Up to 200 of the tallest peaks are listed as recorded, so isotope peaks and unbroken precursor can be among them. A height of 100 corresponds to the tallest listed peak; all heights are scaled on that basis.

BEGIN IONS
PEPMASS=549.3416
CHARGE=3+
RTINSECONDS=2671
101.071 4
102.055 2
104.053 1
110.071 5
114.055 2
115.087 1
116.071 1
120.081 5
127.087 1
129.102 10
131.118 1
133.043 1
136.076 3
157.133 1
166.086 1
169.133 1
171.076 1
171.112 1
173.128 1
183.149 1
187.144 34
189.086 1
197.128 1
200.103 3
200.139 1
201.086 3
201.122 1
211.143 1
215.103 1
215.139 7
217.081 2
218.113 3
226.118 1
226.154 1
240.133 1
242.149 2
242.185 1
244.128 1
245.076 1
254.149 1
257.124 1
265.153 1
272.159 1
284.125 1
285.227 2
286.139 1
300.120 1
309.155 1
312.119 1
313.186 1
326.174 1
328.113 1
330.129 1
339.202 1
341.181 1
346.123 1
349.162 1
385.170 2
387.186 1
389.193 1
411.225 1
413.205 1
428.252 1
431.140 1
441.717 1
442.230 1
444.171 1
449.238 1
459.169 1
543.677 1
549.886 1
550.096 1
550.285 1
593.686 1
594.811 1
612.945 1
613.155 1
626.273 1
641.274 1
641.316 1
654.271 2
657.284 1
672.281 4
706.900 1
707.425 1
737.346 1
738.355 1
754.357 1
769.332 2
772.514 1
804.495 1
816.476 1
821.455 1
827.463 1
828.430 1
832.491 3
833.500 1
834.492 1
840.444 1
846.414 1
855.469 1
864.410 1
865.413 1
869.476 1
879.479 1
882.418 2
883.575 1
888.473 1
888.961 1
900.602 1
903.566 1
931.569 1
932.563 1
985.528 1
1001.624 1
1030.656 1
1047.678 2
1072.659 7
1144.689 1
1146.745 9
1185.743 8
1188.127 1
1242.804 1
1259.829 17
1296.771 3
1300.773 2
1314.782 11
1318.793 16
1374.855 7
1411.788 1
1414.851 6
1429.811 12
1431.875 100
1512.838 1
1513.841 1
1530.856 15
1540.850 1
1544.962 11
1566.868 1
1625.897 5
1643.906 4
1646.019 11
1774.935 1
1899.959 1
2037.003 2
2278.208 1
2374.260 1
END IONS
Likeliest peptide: TLGDIVFKRISKRI (0.90)
PTMs: none | Molecular formula: C75H132N22O19 | Error: -0.6 ppm | Share of listed intensity explained: 53% | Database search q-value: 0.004 | Source protein: Fatty acid-binding protein, liver (FABP1, P07148) | Residues: 114-127
Marked peaks: Imm-F at 120.081, internal LG at 171.112, internal IS-CO at 173.128, a2 at 187.144, b2-H2O at 197.128, y3-NH3²⁺ at 200.139, internal IS at 201.122, b2 at 215.139, b3-H2O at 254.149, b3 at 272.159, internal LGD at 286.139, b4 at 387.186, y6 at 772.514, y7-NH3 at 883.575, y7 at 900.602, y8-NH3 at 1030.656, y8 at 1047.678, y9 at 1146.745, y10-NH3 at 1242.804, y10 at 1259.829, y11 at 1374.855, y12-NH3 at 1414.851, y12 at 1431.875, y13 at 1544.962, precursor at 1646.019

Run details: The sample comes from Homo sapiens. Recorded for this sample: material: jejunum biopsy tissue; extract: peptides, guanidine HCl homogenate, acetonitrile precipitation, HLB solid phase extraction, reduced and alkylated. The peptides went into the measurement without being digested by a protease. The experiment used Q Exactive as its mass spectrometer.